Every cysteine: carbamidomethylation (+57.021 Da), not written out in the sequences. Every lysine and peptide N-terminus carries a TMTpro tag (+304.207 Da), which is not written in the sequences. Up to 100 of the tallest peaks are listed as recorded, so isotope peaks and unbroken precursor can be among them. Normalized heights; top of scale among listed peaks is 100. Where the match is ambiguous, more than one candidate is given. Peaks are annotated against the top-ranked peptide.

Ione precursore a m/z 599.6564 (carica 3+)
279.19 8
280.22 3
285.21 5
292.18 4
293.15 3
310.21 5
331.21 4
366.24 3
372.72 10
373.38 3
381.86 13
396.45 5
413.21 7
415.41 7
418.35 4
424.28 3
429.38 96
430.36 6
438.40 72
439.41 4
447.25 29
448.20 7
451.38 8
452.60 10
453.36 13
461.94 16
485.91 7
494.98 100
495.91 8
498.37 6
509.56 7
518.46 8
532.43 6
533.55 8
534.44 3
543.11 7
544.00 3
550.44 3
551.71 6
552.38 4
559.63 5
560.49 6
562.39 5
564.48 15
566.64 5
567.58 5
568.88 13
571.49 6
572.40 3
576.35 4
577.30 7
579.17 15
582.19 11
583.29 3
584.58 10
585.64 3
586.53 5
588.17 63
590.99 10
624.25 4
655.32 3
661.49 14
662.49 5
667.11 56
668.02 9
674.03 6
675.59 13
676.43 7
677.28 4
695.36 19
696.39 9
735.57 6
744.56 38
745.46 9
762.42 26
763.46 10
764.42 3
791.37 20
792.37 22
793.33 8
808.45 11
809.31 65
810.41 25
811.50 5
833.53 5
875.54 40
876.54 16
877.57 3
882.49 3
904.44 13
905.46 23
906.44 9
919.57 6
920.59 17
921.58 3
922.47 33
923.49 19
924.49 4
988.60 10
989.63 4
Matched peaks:
m/z 310.21: y2
m/z 447.25: y3
m/z 695.36: y5
m/z 809.31: y6
m/z 922.47: y7
m/z 461.94: y7^2
m/z 518.46: y8^2
m/z 568.88: y9^2
m/z 532.43: b2
m/z 661.49: b3
m/z 762.42: b4
m/z 875.54: b5
m/z 438.40: b5^2
m/z 988.60: b6
m/z 494.98: b6^2
m/z 744.56: b10^2
m/z 808.45: b11^2
m/z 292.18: y2-H2O
m/z 577.30: y4-NH3
m/z 791.37: y6-H2O
m/z 792.37: y6-NH3
m/z 904.44: y7-H2O
m/z 905.46: y7-NH3
m/z 667.11: b9-H2O^2
m/z 448.20: y3+i
m/z 662.49: b3+i
m/z 696.39: y5+i
m/z 763.46: b4+i
m/z 793.33: y6-NH3+i
m/z 810.41: y6+i
m/z 876.54: b5+i
m/z 906.44: y7-NH3+i
m/z 923.49: y7+i
m/z 989.63: b6+i
Assignment: NIETIINTFHQY [firm, 99%]
Mass error: +2.5 ppm | Intensity explained: 58% | Species: Homo sapiens | Measured neutral mass: 1795.947 Da | Stretches of unproven order: N1-I2, T8-F9

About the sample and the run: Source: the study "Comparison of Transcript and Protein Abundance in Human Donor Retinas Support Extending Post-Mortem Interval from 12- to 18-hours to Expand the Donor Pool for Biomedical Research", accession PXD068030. Sampled organism(s): Homo sapiens. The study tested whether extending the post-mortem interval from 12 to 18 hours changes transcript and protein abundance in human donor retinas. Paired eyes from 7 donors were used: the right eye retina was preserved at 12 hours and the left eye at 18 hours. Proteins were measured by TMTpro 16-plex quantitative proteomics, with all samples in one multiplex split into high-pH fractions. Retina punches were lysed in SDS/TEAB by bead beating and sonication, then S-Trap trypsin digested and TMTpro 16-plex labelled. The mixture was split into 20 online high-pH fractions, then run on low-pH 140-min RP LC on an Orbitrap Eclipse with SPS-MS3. The sample: material: retina (macular punch inferior to fovea); mixed in multiplex: post-mortem interval 12 h and 18 h, 7 donors; fraction: high pH fraction 30% acetonitrile. Digestion enzyme: trypsin. Measured on Orbitrap Eclipse (CID). Fragment tolerance: 0.5 m/z.